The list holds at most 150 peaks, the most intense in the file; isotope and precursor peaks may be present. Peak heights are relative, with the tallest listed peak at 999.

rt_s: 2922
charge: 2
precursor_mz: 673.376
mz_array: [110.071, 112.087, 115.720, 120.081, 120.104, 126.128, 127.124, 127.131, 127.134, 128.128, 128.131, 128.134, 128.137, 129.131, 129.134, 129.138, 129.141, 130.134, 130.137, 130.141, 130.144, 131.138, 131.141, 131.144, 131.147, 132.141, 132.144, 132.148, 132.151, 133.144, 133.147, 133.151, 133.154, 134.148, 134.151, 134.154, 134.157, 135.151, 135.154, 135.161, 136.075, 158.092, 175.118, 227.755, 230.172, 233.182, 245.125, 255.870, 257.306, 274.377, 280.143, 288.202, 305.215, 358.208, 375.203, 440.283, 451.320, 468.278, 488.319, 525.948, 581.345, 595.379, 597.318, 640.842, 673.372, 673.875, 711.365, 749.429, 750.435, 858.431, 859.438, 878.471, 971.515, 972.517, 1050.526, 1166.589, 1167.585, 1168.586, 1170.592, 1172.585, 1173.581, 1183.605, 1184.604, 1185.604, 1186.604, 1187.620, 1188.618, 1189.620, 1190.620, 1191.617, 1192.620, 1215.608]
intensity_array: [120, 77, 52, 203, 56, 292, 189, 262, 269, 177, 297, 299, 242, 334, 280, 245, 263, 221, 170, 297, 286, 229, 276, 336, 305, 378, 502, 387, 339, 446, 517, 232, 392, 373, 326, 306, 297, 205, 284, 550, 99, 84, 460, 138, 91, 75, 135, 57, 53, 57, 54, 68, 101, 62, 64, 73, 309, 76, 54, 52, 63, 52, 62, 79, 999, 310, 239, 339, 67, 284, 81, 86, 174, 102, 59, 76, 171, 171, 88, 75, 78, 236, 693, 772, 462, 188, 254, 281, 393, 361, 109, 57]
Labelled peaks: 112.087 (immonium R-NH3), 120.081 (immonium F), 126.128 (tag reporter), 127.124 (tag reporter), 127.131 (tag reporter), 127.134 (tag reporter), 128.128 (tag reporter), 128.131 (tag reporter), 128.134 (tag reporter), 128.137 (tag reporter), 129.131 (tag reporter), 129.134 (tag reporter), 129.138 (tag reporter), 129.141 (tag reporter), 130.134 (tag reporter), 130.137 (tag reporter), 130.141 (tag reporter), 130.144 (tag reporter), 131.138 (tag reporter), 131.141 (tag reporter), 131.144 (tag reporter), 131.147 (tag reporter), 132.141 (tag reporter), 132.144 (tag reporter), 132.148 (tag reporter), 132.151 (tag reporter), 133.144 (tag reporter), 133.147 (tag reporter), 133.151 (tag reporter), 133.154 (tag reporter), 134.148 (tag reporter), 134.151 (tag reporter), 134.154 (tag reporter), 134.157 (tag reporter), 135.151 (tag reporter), 135.154 (tag reporter), 135.161 (tag reporter), 136.075 (immonium Y), 158.092 (y1-NH3), 175.118 (y1), 245.125 (y2-NH3), 305.215 (intact tag), 358.208 (y3-NH3), 375.203 (GGFL internal), 440.283 (a1), 468.278 (b1), 488.319 (y4), 597.318 (b2), 673.372 (prec^2), 673.875 (prec^2 M+1), 711.365 (b4), 749.429 (y7), 750.435 (y7 M+1), 858.431 (b5), 859.438 (b5 M+1), 878.471 (y8), 971.515 (b6), 972.517 (b6 M+1)
Candidate: (tmtpro)-YQ(deam)GGFLISR
Estimated probability: 0.99
Runners-up: none
Mods: a TMTpro tag on the N-terminus and deamidation on Q2; Elemental formula: C56[13C]7H97N13[15N]2O17; Monoisotopic mass: 1344.7362 Da; Intensity explained: 72%; Protein match: Puromycin-sensitive aminopeptidase (NPEPPS, P55786); Stretches of unproven order: I7-S8

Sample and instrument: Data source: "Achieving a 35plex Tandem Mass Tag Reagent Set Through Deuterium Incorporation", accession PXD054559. The biological source of the sample is Homo sapiens. Sample conditions: material: cells. Enzymatic digestion was performed using trypsin. The spectra were recorded with HCD fragmentation.